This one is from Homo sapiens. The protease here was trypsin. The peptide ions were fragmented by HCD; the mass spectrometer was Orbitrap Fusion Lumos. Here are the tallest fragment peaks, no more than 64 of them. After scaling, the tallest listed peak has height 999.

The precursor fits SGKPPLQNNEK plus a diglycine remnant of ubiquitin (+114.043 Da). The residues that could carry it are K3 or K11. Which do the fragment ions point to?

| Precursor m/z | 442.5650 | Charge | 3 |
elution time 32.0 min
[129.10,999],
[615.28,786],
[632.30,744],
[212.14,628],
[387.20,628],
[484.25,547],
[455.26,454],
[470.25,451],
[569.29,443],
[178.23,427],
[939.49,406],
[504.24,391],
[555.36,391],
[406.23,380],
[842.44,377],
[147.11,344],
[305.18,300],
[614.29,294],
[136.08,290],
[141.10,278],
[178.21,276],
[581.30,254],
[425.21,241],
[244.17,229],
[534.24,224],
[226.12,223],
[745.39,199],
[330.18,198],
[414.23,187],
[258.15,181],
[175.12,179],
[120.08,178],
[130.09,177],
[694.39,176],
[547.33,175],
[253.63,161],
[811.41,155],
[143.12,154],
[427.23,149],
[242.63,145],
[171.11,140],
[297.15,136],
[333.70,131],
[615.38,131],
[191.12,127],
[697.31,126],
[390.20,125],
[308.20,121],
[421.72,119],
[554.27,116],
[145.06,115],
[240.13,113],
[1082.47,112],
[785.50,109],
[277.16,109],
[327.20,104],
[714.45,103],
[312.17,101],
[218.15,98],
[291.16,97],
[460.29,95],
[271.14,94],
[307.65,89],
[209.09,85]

It sits on K3: SGK(+114.04)PPLQNNEK. Compatible with b3 at 387.20, b4 at 484.25 and y5 at 632.30: K3. Not compatible: K11.

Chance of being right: 99%
Explained peaks: 129.10 (y1-H2O); 130.09 (y1-NH3); 145.06 (b2); 147.11 (y1); 242.63 (b4 2+); 258.15 (y2-H2O); 291.16 (b5 2+); 307.65 (y5-H2O 2+); 308.20 (internal-PPL); 387.20 (b3); 390.20 (y3); 421.72 (y7 2+); 470.25 (y8 2+); 484.25 (b4); 504.24 (y4); 581.30 (b5); 614.29 (y5-H2O); 615.28 (y5-NH3); 632.30 (y5); 694.39 (b6); 745.39 (y6); 842.44 (y7); 939.49 (y8)